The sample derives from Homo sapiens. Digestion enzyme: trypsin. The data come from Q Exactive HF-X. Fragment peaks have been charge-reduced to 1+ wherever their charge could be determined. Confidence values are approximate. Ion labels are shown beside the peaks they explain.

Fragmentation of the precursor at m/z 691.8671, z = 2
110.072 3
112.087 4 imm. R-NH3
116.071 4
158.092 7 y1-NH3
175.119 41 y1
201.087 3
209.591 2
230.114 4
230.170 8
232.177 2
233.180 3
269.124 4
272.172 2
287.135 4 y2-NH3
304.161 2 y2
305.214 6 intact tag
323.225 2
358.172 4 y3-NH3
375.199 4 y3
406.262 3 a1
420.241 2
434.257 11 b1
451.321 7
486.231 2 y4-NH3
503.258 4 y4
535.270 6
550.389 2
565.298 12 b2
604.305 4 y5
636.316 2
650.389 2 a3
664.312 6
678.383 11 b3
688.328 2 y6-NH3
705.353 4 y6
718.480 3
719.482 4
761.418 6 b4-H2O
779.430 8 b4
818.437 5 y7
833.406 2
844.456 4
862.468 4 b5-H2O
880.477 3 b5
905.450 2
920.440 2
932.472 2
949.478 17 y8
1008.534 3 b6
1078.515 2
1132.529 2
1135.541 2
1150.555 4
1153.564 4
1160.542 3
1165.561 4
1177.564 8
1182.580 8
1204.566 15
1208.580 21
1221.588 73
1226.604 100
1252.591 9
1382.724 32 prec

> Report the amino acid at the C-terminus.
Arginine, R.

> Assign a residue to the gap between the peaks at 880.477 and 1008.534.
The interval measures 128.057 and matches glutamine (Q), residue mass 128.059.

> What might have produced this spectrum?
[+304.2071]-EMLTTQAER [high, 99%]

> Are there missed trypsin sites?
No.